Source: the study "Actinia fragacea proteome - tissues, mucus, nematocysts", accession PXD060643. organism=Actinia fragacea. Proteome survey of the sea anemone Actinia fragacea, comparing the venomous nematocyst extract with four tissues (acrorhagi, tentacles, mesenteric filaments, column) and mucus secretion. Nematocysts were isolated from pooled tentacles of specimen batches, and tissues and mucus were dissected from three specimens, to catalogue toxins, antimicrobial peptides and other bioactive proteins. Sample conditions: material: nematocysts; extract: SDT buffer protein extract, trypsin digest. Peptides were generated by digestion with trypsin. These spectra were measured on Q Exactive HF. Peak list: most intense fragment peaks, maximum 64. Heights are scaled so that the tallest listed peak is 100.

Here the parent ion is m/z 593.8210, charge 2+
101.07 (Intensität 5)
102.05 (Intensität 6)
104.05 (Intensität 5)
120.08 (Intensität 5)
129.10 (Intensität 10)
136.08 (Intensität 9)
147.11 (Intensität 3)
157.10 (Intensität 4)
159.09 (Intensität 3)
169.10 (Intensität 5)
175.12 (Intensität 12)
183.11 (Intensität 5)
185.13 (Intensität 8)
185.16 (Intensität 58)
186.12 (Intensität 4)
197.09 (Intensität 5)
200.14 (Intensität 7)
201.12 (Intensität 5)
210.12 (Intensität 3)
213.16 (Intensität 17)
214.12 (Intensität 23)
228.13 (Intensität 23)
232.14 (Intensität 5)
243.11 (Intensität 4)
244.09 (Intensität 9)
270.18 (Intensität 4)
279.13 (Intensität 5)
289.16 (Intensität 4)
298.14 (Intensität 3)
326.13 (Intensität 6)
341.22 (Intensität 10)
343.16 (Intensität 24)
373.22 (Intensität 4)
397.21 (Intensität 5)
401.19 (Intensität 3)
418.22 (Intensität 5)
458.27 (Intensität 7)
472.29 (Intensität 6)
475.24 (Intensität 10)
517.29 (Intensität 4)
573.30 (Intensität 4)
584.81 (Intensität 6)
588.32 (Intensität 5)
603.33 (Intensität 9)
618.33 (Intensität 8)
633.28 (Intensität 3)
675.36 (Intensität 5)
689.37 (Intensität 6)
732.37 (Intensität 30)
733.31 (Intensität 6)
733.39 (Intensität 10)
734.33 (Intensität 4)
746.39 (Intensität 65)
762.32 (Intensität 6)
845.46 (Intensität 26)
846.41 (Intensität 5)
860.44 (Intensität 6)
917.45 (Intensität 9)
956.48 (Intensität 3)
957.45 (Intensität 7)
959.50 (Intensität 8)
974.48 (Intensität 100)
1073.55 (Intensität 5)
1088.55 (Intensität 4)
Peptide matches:
1. LVGGQGSIWNR (99%)
Chemical formula: C52H83N17O15
Precursor error: +1.7 ppm
Backbone bonds with an ion: 10 of 10
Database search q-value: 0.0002
From protein: MAM and LDL-receptor class A domain-containing protein 2-like (LOC116297172, A0A6P8I808)
Residues: 7106-7116
Observed mass: 1185.627 Da
Ions assigned: {"101.07": "imm. Q", "129.10": "internal-VG-CO", "157.10": "internal-VG", "159.09": "imm. W", "175.12": "y1", "183.11": "internal-SI-H2O", "185.16": "a2", "201.12": "internal-SI", "213.16": "b2", "214.12": "internal-VGG", "243.11": "internal-GGQ", "270.18": "b3", "289.16": "y2", "475.24": "y3", "584.81": "parent-H2O 2+", "588.32": "y4", "675.36": "y5", "732.37": "y6", "860.44": "y7", "917.45": "y8", "957.45": "y9-NH3", "974.48": "y9", "1073.55": "y10"}